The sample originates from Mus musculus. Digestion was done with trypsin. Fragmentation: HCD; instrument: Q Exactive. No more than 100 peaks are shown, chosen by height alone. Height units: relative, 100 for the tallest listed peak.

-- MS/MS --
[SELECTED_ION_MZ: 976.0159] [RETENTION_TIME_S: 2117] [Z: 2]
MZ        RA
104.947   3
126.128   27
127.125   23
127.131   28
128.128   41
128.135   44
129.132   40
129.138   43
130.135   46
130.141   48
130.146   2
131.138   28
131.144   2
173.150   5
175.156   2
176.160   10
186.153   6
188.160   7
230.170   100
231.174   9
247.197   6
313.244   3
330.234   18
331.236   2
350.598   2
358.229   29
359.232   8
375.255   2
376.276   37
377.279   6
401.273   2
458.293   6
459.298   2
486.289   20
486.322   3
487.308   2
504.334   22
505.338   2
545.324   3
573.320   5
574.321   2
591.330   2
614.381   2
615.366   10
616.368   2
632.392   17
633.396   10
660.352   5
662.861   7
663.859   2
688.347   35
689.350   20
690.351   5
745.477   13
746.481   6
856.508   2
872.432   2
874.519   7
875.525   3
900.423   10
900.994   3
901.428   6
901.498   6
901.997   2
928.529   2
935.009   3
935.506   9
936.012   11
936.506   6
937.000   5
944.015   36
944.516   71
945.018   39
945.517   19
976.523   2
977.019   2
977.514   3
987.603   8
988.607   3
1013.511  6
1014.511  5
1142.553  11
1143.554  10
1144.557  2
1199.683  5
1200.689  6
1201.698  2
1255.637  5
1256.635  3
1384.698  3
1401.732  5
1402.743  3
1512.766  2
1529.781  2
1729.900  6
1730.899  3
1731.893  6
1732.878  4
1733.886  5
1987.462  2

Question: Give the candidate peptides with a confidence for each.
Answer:
* [+229.1629]-QQSDM[+15.9949]ELEIQQK[+229.1629] [99%]

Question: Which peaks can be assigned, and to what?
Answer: reporter ion 126.128, reporter ion 127.125, reporter ion 127.131, reporter ion 128.128, reporter ion 128.135, reporter ion 129.132, reporter ion 129.138, reporter ion 130.135, reporter ion 130.141, reporter ion 130.146, reporter ion 131.138, reporter ion 131.144, intact tag 230.170, intact tag isotope 231.174, a1 330.234, a1 isotope 331.236, b1 358.229, b1 isotope 359.232, y1 376.276, y1 isotope 377.279, a2 458.293, a2 isotope 459.298, b2 486.289, y2-H2O 486.322, y2-NH3 487.308, y2 504.334, y2 isotope 505.338, a3 545.324, b3 573.320, b3 isotope 574.321, y3-H2O 614.381, y3-NH3 615.366, y3-NH3 isotope 616.368, y3 632.392, y3 isotope 633.396, a4 660.352, b4 688.347, b4 isotope 689.350, b4 2nd isotope 690.351, y4 745.477, y4 isotope 746.481, y5-H2O 856.508, y5 874.519, y5 isotope 875.525, b6-CH4SO 900.423, b6-CH4SO isotope 901.428, prec-CH4SO 2+ 944.015, prec-CH4SO 2+ isotope 944.516, prec-CH4SO 2+ 2nd isotope 945.018, prec-CH4SO 2+ 3rd isotope 945.517, y6 987.603, y6 isotope 988.607, b7-CH4SO 1013.511, b7-CH4SO isotope 1014.511, b8-CH4SO 1142.553, b8-CH4SO isotope 1143.554, b8-CH4SO 2nd isotope 1144.557, y8-CH4SO 1199.683, y8-CH4SO isotope 1200.689, y8-CH4SO 2nd isotope 1201.698, b9-CH4SO 1255.637, b9-CH4SO isotope 1256.635

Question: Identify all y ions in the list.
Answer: y1, y2, y3, y4, y5 and y6.

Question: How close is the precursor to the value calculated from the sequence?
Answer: Computed m/z 976.0140, giving +2.0 ppm error.

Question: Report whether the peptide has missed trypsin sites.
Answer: No site was missed.

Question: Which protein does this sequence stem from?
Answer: Isoleucine--tRNA ligase, mitochondrial (Iars2, Q8BIJ6), residues 79 to 90.